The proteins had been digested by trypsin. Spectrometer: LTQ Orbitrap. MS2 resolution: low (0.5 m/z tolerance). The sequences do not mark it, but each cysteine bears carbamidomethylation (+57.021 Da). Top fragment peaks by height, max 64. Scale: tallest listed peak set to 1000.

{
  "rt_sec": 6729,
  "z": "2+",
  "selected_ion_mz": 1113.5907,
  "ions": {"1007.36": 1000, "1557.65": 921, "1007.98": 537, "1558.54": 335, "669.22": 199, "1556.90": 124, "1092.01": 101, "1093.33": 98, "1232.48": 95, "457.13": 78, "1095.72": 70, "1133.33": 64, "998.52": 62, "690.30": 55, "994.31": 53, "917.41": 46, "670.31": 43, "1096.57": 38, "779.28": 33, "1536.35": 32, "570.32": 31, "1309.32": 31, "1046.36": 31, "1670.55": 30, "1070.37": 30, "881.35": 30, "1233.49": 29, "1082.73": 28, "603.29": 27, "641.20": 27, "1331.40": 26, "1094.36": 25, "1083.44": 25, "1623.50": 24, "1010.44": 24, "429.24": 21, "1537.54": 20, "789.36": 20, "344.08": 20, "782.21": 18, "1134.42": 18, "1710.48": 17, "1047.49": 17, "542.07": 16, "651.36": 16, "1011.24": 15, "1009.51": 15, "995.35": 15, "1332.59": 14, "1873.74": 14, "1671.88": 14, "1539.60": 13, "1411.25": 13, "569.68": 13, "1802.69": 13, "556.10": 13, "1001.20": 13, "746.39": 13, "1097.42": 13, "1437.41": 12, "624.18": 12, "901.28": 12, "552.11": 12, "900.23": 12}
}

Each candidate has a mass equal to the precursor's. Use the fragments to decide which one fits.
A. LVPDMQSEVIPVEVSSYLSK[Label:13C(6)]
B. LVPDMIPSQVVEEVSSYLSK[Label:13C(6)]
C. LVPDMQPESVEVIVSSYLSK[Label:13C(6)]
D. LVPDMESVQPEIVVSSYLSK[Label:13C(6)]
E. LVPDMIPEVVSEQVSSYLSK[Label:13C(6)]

The answer is E, LVPDMIPEVVSEQVSSYLSK[Label:13C(6)]. A count of matched b and y ions gives 13 for A, 16 for B, 14 for C, 14 for D and 23 for E.

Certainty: 99%
Peak identities: {"603.29": "y5", "690.30": "y6", "917.41": "y8", "1046.36": "y9", "1133.33": "y10", "1232.48": "y11", "1331.40": "y12", "1557.65": "y14", "779.28": "y14 2+", "1670.55": "y15", "1007.36": "y18 2+", "669.22": "b6", "994.31": "b9", "1093.33": "b10", "1309.32": "b12", "1623.50": "b15", "1873.74": "b17", "998.52": "y18-H2O 2+", "641.20": "a6", "670.31": "b6 isotope", "995.35": "b9 isotope", "1047.49": "y9 isotope", "1094.36": "b10 isotope", "1134.42": "y10 isotope", "1233.49": "y11 isotope", "1332.59": "y12 isotope", "1558.54": "y14 isotope"}